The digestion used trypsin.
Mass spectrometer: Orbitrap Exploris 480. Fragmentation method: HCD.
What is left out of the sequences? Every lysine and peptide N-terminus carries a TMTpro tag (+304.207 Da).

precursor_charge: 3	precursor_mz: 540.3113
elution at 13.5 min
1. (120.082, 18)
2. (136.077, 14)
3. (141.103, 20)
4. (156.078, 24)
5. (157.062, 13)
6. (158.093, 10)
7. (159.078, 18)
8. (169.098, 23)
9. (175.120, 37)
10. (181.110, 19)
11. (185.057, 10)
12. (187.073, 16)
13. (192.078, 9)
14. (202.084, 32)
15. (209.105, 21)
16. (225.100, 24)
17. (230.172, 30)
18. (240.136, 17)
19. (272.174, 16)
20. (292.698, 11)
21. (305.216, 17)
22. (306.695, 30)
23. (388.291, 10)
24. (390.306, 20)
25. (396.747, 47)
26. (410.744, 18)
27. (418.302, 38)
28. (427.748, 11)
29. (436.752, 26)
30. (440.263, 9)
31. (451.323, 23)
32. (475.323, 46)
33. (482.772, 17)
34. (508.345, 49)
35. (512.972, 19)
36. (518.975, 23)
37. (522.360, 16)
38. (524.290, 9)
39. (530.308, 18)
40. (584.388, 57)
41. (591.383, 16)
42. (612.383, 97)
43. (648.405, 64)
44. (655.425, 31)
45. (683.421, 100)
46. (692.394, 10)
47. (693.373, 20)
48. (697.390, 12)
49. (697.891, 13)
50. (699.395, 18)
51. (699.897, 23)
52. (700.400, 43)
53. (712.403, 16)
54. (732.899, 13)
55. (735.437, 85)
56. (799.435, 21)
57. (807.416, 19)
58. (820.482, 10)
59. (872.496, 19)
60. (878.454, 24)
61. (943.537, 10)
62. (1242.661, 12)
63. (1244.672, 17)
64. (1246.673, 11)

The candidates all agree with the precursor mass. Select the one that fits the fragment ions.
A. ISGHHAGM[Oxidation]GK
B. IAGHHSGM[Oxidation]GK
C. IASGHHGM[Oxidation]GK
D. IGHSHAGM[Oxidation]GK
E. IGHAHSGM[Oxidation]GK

E = IGHAHSGM[Oxidation]GK.

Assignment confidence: good
Fragment annotation: tag ion 305.216 | b3++ 306.695 | a1 390.306 | b5++ 410.744 | b1 418.302 | y1 451.323 | b2 475.323 | b7++ 482.772 | y2 508.345 | precursor-CH4SO+++ 518.975 | a3 584.388 | y3-CH4SO 591.383 | b3 612.383 | y4-CH4SO 648.405 | a4 655.425 | b4 683.421 | y4 712.403 | y5-CH4SO 735.437 | y5 799.435 | b5 820.482 | y6-CH4SO 872.496 | y7-CH4SO 943.537